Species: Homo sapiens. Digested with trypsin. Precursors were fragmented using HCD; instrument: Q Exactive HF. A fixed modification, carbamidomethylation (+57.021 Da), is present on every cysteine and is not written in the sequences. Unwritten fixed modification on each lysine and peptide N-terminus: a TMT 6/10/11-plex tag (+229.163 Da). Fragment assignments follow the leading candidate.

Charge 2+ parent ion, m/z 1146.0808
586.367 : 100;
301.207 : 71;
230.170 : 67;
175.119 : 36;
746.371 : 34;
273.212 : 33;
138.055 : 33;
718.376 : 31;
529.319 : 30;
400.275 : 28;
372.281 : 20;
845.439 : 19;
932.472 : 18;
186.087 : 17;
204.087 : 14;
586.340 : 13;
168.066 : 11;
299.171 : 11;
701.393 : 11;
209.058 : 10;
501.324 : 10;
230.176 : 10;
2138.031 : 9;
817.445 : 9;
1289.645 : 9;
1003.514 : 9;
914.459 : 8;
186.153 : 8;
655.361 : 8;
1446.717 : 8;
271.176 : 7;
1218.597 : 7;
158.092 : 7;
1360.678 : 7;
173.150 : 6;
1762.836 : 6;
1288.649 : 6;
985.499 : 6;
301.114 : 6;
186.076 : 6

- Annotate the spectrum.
  y1 (175.12) | y5 (586.37) | y6 (701.39) | y12 (1288.65) | y14 (1446.72) | b1 (301.21) | b2 (400.28) | b3 (529.32) | b4 (586.34) | b5 (746.37) | b6 (845.44) | b7 (932.47) | b8 (1003.51) | b10 (1218.60) | b11 (1289.65) | b12 (1360.68) | y1-NH3 (158.09) | y2-NH3 (271.18) | b7-H2O (914.46) | b8-H2O (985.50) | a1 (273.21) | a2 (372.28) | a3 (501.32) | a5 (718.38) | a6 (817.45) | int(GQ) (186.09) | int(GQL) (299.17) | int(DGQ) (301.11) | whole tag (230.17)

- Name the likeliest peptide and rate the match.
  AVEGCVSASQAATEDGQLLR (99%)

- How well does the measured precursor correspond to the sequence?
  +1.9 ppm, based on a calculated m/z of 1146.0786.

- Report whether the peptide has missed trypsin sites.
  Count: 0.

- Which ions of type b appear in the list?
  b1, b2, b3, b4, b5, b6, b7, b8, b10, b11 and b12.